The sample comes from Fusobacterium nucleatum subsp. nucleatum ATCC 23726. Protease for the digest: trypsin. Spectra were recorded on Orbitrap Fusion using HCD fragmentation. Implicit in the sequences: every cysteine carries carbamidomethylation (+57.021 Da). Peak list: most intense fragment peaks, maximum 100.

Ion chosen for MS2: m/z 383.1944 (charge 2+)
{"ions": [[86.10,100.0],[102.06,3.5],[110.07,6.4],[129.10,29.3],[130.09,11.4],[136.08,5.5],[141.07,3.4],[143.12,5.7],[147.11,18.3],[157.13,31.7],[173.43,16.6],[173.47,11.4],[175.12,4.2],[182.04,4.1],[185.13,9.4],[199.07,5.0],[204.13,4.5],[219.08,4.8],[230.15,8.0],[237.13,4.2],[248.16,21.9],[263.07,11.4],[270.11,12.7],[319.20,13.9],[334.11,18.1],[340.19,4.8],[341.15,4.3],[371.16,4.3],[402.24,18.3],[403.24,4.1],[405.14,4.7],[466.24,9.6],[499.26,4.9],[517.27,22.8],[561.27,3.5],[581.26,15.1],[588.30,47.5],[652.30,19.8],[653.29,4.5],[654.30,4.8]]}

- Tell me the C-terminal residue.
  K, that is, lysine.

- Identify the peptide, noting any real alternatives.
  LADM[Oxidation]ATK, probability 0.99

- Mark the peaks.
  147.11: y1, 248.16: y2, 319.20: y3, 466.24: y4, 581.26: y5, 652.30: y6, 185.13: b2, 129.10: y1-H2O, 130.09: y1-NH3, 230.15: y2-H2O, 402.24: y4-CH4SO, 517.27: y5-CH4SO, 588.30: y6-CH4SO, 157.13: a2, 219.08: int(M[Oxidation]A), 263.07: int(DM[Oxidation]), 334.11: int(ADM[Oxidation]), 86.10: immonium L/I

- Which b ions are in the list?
  b2.

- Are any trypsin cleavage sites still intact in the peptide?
  Missed sites: 0.